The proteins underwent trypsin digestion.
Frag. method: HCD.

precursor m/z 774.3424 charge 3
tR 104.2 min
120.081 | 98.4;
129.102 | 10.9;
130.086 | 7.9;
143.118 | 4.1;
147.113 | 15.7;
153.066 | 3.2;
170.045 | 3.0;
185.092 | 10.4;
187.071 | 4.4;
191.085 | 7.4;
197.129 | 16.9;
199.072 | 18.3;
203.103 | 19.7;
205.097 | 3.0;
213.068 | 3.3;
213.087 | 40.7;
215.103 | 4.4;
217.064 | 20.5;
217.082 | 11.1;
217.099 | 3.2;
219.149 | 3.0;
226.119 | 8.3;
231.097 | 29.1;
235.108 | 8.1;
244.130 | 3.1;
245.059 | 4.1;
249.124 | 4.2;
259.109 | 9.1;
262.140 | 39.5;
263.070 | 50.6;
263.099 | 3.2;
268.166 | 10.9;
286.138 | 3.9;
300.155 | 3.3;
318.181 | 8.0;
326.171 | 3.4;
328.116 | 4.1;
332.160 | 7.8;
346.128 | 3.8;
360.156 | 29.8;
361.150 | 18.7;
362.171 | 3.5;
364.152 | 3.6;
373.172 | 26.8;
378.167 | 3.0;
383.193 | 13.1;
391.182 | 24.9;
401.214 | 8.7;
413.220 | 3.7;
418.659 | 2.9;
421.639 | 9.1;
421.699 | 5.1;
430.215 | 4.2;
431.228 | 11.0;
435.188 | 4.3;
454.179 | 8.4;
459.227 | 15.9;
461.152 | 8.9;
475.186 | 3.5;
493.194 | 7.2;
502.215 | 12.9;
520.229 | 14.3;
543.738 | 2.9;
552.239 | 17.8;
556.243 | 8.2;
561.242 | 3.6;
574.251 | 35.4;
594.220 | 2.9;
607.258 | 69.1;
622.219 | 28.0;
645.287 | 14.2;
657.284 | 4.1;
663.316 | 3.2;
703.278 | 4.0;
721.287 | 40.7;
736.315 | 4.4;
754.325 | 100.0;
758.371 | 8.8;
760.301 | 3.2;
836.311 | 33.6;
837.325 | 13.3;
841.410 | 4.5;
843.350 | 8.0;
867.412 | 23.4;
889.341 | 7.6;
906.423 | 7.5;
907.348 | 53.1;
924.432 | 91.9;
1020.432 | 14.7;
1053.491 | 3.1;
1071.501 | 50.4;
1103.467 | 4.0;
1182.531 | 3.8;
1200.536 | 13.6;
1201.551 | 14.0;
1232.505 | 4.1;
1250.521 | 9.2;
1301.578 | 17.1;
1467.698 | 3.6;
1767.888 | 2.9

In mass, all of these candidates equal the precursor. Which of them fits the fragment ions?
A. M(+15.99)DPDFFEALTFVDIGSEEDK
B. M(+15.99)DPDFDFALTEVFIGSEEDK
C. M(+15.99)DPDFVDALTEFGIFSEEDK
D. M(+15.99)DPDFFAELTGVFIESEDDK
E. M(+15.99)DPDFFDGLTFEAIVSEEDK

C - M(+15.99)DPDFVDALTEFGIFSEEDK.

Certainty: 0.99
Assigned peaks: Imm-F 120.081, y1-H2O 129.102, y1-NH3 130.086, y1 147.113, int(DP-CO) 185.092, int(DA) 187.071, b2-CH4SO 199.072, int(TE-CO) 203.103, int(FG) 205.097, int(DP) 213.087, int(VD) 215.103, int(SE) 217.082, int(FS-H2O) 217.099, int(TE) 231.097, int(FS) 235.108, y2-H2O 244.130, b2-H2O 245.059, y2 262.140, b2 263.070, int(VDA) 286.138, int(DAL) 300.155, int(FGI) 318.181, int(DPD) 328.116, int(PDF) 360.156, int(DFV) 362.171, int(FSE) 364.152, y3-H2O 373.172, int(TEF) 378.167, y3 391.182, int(TEFG) 435.188, int(PDFV) 459.227, int(SEED) 461.152, int(DPDF) 475.186, int(FSEE) 493.194, y4-H2O 502.215, y4 520.229, int(PDFVD) 574.251, a5 594.220, y5 607.258, b5 622.219, int(PDFVDA) 645.287, b6-CH4SO 657.284, b6-H2O 703.278, b6 721.287, y6-H2O 736.315, y6 754.325, b7 836.311, y15-H2O 2+ 841.410, b8-CH4SO 843.350, y7 867.412, b8-H2O 889.341, y8-H2O 906.423, b8 907.348, y8 924.432, b9 1020.432, y9-H2O 1053.491, y9 1071.501, b10-H2O 1103.467, y10-H2O 1182.531, y10 1200.536, b11-H2O 1232.505, b11 1250.521, y11 1301.578, y13-H2O 1467.698